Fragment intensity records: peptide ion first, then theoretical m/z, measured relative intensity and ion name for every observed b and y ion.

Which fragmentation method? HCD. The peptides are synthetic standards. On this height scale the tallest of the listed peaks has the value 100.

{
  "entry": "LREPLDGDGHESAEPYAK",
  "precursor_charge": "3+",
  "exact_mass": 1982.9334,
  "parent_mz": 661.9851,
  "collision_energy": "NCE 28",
  "msms": [[147.113,22,"y1"],[218.150,25,"y2"],[270.192,2,"b2"],[381.213,3,"y3"],[383.193,3,"y7++"],[399.235,3,"b3"],[478.266,43,"y4"],[516.243,20,"y9++"],[544.754,39,"y10++"],[545.767,43,"b10++"],[602.267,3,"y11++"],[607.309,3,"y5"],[610.289,56,"b11++"],[630.778,41,"y12++"],[653.805,23,"b12++"],[678.346,9,"y6"],[689.323,17,"b13++"],[724.399,35,"b6"],[744.834,8,"y14++"],[753.845,100,"b14++"],[765.378,38,"y7"],[793.360,12,"y15++"],[802.371,20,"b15++"],[883.903,26,"b16++"],[894.420,36,"y8"],[896.447,30,"b8"],[919.421,18,"b17++"],[953.469,25,"b9"],[1090.528,7,"b10"]]
}

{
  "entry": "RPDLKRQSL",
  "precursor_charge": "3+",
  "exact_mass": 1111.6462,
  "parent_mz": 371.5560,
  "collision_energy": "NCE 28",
  "msms": [[132.102,6,"y1"],[219.134,4,"y2"],[254.161,5,"b2"],[316.198,27,"y5++"],[347.193,1,"y3"],[369.188,100,"b3"],[372.740,86,"y6++"],[383.738,5,"b6++"],[430.253,2,"y7++"],[447.767,4,"b7++"],[478.780,6,"y8++"],[482.272,12,"b4"],[491.283,10,"b8++"],[503.294,21,"y4"],[610.367,1,"b5"],[631.389,19,"y5"],[744.473,1,"y6"],[859.500,1,"y7"],[956.552,1,"y8"]]
}

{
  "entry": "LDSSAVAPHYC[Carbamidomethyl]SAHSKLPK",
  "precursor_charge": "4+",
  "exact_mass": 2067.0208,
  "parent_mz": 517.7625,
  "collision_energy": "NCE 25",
  "msms": [[147.113,1,"y1"],[229.118,55,"b2"],[244.166,8,"y2"],[316.150,6,"b3"],[355.221,2,"y6++"],[357.250,2,"y3"],[403.182,1,"b4"],[443.224,3,"y11+++"],[474.219,2,"b5"],[475.575,12,"y12+++"],[485.345,1,"y4"],[499.254,15,"y13+++"],[514.271,2,"y9++"],[532.277,20,"y14+++"],[555.956,35,"y15+++"],[572.377,3,"y5"],[573.288,2,"b6"],[584.966,30,"y16+++"],[595.803,3,"y10++"],[613.977,100,"y17+++"],[641.312,2,"b18+++"],[652.320,37,"y18+++"],[664.332,8,"y11++"],[709.436,1,"y6"],[712.859,55,"y12++"],[748.377,46,"y13++"],[797.912,30,"y14++"],[833.430,23,"y15++"],[856.396,2,"b16++"],[876.946,11,"y16++"],[878.437,1,"b9"],[1027.535,1,"y9"],[1190.599,1,"y10"]]
}

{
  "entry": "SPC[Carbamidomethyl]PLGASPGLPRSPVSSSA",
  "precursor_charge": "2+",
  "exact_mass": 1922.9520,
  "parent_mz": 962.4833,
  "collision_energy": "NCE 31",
  "msms": [[177.087,5,"y2"],[185.092,16,"b2"],[264.119,1,"y3"],[345.123,44,"b3"],[442.175,11,"b4"],[547.272,6,"y6"],[555.260,16,"b5"],[577.812,3,"y12++"],[612.281,8,"b6"],[621.328,1,"y13++"],[634.304,2,"y7"],[683.318,17,"b7"],[689.351,1,"b14++"],[737.877,1,"b15++"],[741.899,1,"y16++"],[770.350,12,"b8"],[787.411,4,"b16++"],[790.426,29,"y17++"],[830.927,2,"b17++"],[867.403,1,"b9"],[870.441,11,"y18++"],[874.443,1,"b18++"],[887.458,56,"y9"],[917.959,1,"b19++"],[918.967,4,"y19++"],[924.424,1,"b10"],[1000.542,4,"y10"],[1037.508,7,"b11"],[1057.564,8,"y11"],[1134.561,1,"b12"],[1154.616,100,"y12"],[1241.648,65,"y13"],[1290.662,2,"b13"],[1312.686,23,"y14"],[1369.707,55,"y15"],[1377.694,2,"b14"],[1482.791,9,"y16"],[1573.816,1,"b16"],[1579.844,49,"y17"],[1739.875,9,"y18"]]
}

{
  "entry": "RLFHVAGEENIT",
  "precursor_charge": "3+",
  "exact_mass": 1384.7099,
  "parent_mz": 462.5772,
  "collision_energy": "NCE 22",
  "msms": [[120.066,18,"y1"],[233.150,1,"y2"],[270.192,1,"b2"],[277.664,1,"b4++"],[327.198,1,"b5++"],[362.716,2,"b6++"],[391.227,2,"b7++"],[417.261,1,"b3"],[455.748,9,"b8++"],[520.270,20,"b9++"],[554.320,3,"b4"],[577.291,100,"b10++"],[633.833,11,"b11++"],[653.388,3,"b5"],[724.425,2,"b6"],[781.447,1,"b7"],[910.489,1,"b8"],[1039.532,1,"b9"],[1153.575,3,"b10"]]
}

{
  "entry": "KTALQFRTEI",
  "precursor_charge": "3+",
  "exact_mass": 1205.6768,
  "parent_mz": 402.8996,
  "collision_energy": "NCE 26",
  "msms": [[132.102,44,"y1"],[230.150,9,"b2"],[271.668,6,"b5++"],[301.187,48,"b3"],[333.184,1,"y5++"],[362.192,2,"y3"],[414.271,52,"b4"],[423.253,8,"b7++"],[473.777,9,"b8++"],[518.293,20,"y4"],[538.298,100,"b9++"],[542.330,8,"b5"],[665.362,88,"y5"],[689.398,2,"b6"],[793.420,7,"y6"]]
}

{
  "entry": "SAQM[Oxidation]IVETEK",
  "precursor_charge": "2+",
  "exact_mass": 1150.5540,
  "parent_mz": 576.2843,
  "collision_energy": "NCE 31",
  "msms": [[147.113,27,"y1"],[159.076,51,"b2"],[276.155,15,"y2"],[287.135,27,"b3"],[359.703,1,"y6++"],[377.203,50,"y3"],[433.220,3,"y7++"],[434.170,29,"b4"],[497.250,23,"y8++"],[506.246,76,"y4"],[532.768,5,"y9++"],[547.254,8,"b5"],[605.314,100,"y5"],[646.323,2,"b6"],[718.398,88,"y6"],[865.434,75,"y7"],[993.492,22,"y8"]]
}

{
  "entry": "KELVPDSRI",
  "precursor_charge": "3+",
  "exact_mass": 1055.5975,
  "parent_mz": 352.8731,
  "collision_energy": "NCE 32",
  "msms": [[132.102,3,"y1"],[258.145,25,"b2"],[288.203,3,"y2"],[294.161,42,"y5++"],[371.229,60,"b3"],[375.235,100,"y3"],[470.297,22,"b4"],[490.262,73,"y4"],[587.315,44,"y5"]]
}

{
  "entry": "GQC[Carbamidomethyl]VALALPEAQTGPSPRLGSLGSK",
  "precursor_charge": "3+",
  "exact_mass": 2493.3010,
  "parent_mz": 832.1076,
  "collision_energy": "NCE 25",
  "msms": [[147.113,1,"y1"],[186.087,11,"b2"],[234.145,1,"y2"],[291.166,1,"y3"],[346.118,26,"b3"],[404.250,1,"y4"],[445.186,8,"b4"],[457.775,1,"y9++"],[491.282,1,"y5"],[516.224,9,"b5"],[548.304,1,"y6"],[549.817,1,"y11++"],[578.328,1,"y12++"],[628.852,1,"y13++"],[629.308,9,"b6"],[661.388,1,"y7"],[692.881,1,"y14++"],[700.345,10,"b7"],[728.399,4,"y15++"],[792.921,1,"y16++"],[813.429,10,"b8"],[841.447,100,"y17++"],[897.989,43,"y18++"],[914.542,1,"y9"],[933.508,46,"y19++"],[990.050,28,"y20++"],[1025.568,40,"y21++"],[1075.102,11,"y22++"],[1098.627,1,"y11"],[1155.118,9,"y23++"],[1256.696,2,"y13"],[1384.754,1,"y14"],[1455.791,1,"y15"],[1681.887,2,"y17"],[1794.971,1,"y18"]]
}

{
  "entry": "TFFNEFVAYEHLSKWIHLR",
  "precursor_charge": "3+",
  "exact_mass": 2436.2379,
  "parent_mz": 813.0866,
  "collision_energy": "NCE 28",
  "msms": [[175.119,8,"y1"],[249.123,60,"b2"],[288.203,3,"y2"],[396.192,8,"b3"],[425.262,4,"y3"],[510.235,6,"b4"],[538.346,4,"y4"],[595.351,6,"y9++"],[639.277,9,"b5"],[741.404,19,"y11++"],[776.923,52,"y12++"],[786.346,4,"b6"],[826.457,36,"y13++"],[899.991,55,"y14++"],[939.552,9,"y7"],[964.513,40,"y15++"],[1021.534,53,"y16++"],[1052.636,4,"y8"],[1095.068,100,"y17++"],[1189.695,7,"y9"]]
}

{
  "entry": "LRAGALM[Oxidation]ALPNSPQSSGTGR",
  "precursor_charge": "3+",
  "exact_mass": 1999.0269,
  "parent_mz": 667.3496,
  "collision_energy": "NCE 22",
  "msms": [[365.207,11,"b7++"],[390.210,2,"y4"],[395.196,21,"y8++"],[400.726,58,"b8++"],[438.712,4,"y9++"],[457.268,43,"b9++"],[477.242,3,"y5"],[505.794,2,"b10++"],[544.260,92,"y11++"],[562.816,3,"b11++"],[564.274,5,"y6"],[600.802,6,"y12++"],[606.332,17,"b12++"],[654.858,2,"b13++"],[692.332,2,"y7"],[718.888,3,"b14++"],[729.408,2,"b7"],[762.404,3,"b15++"],[789.385,21,"y8"],[800.445,40,"b8"],[865.928,2,"y18++"],[876.417,7,"y9"],[913.529,44,"b9"],[990.460,3,"y10"],[1087.513,100,"y11"],[1124.625,2,"b11"],[1211.656,6,"b12"]]
}

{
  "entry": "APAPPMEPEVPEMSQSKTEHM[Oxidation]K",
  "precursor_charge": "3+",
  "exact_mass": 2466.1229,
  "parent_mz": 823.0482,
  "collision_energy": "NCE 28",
  "msms": [[147.113,13,"y1"],[169.097,80,"b2"],[240.134,50,"b3"],[294.148,24,"y2"],[337.187,38,"b4"],[431.207,16,"y3"],[546.261,13,"y9++"],[661.297,15,"y5"],[694.323,28,"b7"],[724.829,55,"y12++"],[887.411,77,"y15++"],[920.418,13,"b9"],[1004.483,14,"y8"],[1019.487,42,"b10"],[1065.979,82,"y18++"],[1114.505,100,"y19++"],[1150.024,42,"y20++"],[1448.651,16,"y12"]]
}

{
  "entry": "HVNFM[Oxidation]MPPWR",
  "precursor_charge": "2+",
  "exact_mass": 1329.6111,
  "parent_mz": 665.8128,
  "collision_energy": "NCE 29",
  "msms": [[175.119,9,"y1"],[237.135,75,"b2"],[555.304,30,"y4"],[776.322,10,"b6"],[833.380,8,"y6"],[980.448,13,"y7"],[1094.491,100,"y8"],[1193.559,32,"y9"]]
}

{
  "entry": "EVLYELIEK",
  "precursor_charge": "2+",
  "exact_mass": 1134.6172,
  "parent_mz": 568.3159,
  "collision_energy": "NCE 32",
  "msms": [[147.113,14,"y1"],[229.118,44,"b2"],[276.155,30,"y2"],[342.202,5,"b3"],[389.239,27,"y3"],[397.718,6,"y6++"],[454.260,6,"y7++"],[502.324,37,"y4"],[505.266,1,"b4"],[631.366,74,"y5"],[634.308,1,"b5"],[747.392,1,"b6"],[794.429,100,"y6"],[907.513,64,"y7"],[1006.582,2,"y8"]]
}